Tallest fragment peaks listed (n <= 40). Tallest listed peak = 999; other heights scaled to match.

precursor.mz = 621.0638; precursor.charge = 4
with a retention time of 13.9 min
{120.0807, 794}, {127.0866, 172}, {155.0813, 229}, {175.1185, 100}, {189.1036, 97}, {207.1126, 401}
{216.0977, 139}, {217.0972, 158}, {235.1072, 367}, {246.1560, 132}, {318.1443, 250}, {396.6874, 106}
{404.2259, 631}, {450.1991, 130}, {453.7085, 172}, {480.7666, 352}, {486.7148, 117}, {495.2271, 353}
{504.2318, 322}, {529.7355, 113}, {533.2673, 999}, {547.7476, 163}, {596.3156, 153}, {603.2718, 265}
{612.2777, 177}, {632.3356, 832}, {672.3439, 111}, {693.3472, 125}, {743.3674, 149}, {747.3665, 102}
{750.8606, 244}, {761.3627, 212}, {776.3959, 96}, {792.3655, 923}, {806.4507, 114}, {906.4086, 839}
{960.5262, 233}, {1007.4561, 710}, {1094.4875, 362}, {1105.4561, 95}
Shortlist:
1. GPVGPHGPPGKDGSSGHPGPIGPP(ox)GPR	35%
Interpreted peaks:
480.7666,y10^2+
750.8606,y16^2+
960.5262,y10
155.0813,b2
761.3627,b17^2+
127.0866,a2
596.3156,y6
743.3674,y24^3+
693.3472,y15^2+
806.4507,y8
175.1185,y1
776.3959,y25^3+

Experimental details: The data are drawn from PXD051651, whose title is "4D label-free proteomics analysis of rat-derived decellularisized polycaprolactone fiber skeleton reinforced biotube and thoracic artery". Taxonomy: Rattus norvegicus. Conditions of this sample: material: decellularized polycaprolactone fiber reinforced biotube. Digestion protease: trypsin. Spectra were recorded on Orbitrap Fusion using HCD fragmentation.